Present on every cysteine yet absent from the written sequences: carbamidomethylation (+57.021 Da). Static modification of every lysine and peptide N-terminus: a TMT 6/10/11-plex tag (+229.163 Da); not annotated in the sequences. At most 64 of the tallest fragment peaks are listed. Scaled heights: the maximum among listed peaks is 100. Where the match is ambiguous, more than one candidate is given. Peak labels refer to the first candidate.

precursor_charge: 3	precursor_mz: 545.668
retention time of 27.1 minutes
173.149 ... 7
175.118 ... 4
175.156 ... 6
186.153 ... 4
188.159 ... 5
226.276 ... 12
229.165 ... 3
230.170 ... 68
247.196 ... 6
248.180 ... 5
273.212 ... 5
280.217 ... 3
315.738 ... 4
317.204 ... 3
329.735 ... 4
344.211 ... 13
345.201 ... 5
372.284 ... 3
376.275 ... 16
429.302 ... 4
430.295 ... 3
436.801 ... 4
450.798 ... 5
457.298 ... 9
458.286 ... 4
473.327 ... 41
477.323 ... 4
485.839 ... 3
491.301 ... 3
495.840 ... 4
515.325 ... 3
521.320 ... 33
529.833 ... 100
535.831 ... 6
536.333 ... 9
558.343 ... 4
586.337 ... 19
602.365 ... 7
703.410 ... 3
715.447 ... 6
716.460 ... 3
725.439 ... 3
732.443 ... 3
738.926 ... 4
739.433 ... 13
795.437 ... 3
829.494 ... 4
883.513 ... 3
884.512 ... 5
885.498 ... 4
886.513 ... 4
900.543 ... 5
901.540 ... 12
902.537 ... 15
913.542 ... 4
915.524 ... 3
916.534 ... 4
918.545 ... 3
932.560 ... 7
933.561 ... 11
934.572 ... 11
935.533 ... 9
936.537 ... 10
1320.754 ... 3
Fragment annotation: y1 = 376.275; y2 = 477.323; b2 2+ = 329.735; b4 2+ = 450.798; b5 2+ = 515.325; cleaved tag = 230.170
Top candidate: KALEEETK
Assignment confidence: 0.90
PTMs: only the fixed ones
Cleavages seen: 5 of 7
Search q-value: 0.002
Organism: Homo sapiens
Order not shown by the fragments: K1-A2, L3-E4

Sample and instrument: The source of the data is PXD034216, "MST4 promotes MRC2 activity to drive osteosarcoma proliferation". The sample was obtained from Homo sapiens. Experimental condition: strain: SaOS-2; material: osteosarcoma cells; tmt mix: MST4 overexpression and empty vector control, three replicates each. The proteins underwent trypsin digestion. Instrument: Orbitrap Fusion (fragmentation by HCD).